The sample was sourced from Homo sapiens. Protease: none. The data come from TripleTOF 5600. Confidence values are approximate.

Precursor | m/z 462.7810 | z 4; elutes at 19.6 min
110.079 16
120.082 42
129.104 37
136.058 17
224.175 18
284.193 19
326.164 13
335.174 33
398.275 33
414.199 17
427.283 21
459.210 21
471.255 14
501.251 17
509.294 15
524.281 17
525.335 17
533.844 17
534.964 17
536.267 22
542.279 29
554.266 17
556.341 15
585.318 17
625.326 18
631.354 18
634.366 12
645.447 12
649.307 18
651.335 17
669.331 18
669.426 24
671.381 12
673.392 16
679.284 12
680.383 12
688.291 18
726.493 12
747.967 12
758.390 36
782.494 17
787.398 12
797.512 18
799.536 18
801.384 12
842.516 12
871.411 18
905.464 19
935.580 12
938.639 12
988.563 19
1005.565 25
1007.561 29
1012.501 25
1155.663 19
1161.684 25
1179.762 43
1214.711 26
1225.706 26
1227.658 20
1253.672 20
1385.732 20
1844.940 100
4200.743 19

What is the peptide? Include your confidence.
KKAVELGVKLLPAFHTP
Confidence: firm, 99%

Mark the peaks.
m/z 501.251: y(4)
m/z 669.331: y(6)
m/z 335.174: y(6)²⁺
m/z 129.104: b(2)²⁺
m/z 110.079: b(3)³⁺
m/z 427.283: b(4)
m/z 556.341: b(5)
m/z 669.426: b(6)
m/z 533.844: b(10)²⁺
m/z 1179.762: b(11)
m/z 747.967: b(14)²⁺
m/z 554.266: y(5)-H2O
m/z 651.335: y(6)-H2O
m/z 326.164: y(6)-H2O²⁺
m/z 1005.565: y(9)-H2O
m/z 1161.684: y(11)-H2O
m/z 935.580: b(9)-H2O
m/z 525.335: b(10)-NH3²⁺
m/z 398.275: internal-LGVK
m/z 120.082: imm(F)